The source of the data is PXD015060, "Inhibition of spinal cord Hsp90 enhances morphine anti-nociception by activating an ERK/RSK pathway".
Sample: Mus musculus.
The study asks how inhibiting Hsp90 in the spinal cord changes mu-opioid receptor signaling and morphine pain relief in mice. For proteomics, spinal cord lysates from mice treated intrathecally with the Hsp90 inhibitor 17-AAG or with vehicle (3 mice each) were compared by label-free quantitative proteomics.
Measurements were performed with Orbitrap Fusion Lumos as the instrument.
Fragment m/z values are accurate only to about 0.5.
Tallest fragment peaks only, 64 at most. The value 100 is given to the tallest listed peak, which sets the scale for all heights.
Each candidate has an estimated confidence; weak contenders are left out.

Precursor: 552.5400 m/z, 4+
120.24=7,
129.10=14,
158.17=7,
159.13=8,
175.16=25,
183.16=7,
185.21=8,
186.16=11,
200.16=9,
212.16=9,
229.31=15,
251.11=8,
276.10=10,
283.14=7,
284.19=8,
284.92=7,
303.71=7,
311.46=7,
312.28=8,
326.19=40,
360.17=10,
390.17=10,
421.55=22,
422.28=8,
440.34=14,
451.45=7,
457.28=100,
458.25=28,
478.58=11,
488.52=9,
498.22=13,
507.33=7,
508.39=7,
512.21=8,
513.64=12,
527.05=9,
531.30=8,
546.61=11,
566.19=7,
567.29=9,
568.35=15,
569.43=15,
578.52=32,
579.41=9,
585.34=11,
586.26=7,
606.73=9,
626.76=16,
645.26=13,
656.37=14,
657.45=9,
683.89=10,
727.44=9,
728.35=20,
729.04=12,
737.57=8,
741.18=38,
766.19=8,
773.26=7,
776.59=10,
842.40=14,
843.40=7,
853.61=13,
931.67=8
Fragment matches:
y1 +R: 175.16
y3 +GK: 360.17
y4 +P: 457.28
y4++: 229.31
y5 +Q: 585.34
y6 +A: 656.37
y7 +A: 727.44
y10++ +PLD: 527.05
b2 +M[Oxidation]K: 276.10
b3 +N: 390.17
b10++: 578.52
b13++ +PLD: 741.18
b14++ +A: 776.59
y1-NH3: 158.17
y5-H2O: 567.29
y5-NH3: 568.35
b10-H2O++: 569.43
b11++ or y12++: 626.76
y8 or b7: 842.40
y4 isotope: 458.25
Top hit: M[Oxidation]KNPFAHLAEPLDAAQPGKR - near certain
Modified residues: oxidation on M1 | Calculated monoisotopic mass: 2206.1317 Da | Precursor mass error: -0.4 ppm | Matched intensity: 47% | Bonds covered: 9 of 19 | Source protein: Cytoplasmic aconitate hydratase (Aco1, P28271) | Taxon: Mus musculus | Stretches of unproven order: M1-K2, P4-E10, P11-D13, G18-K19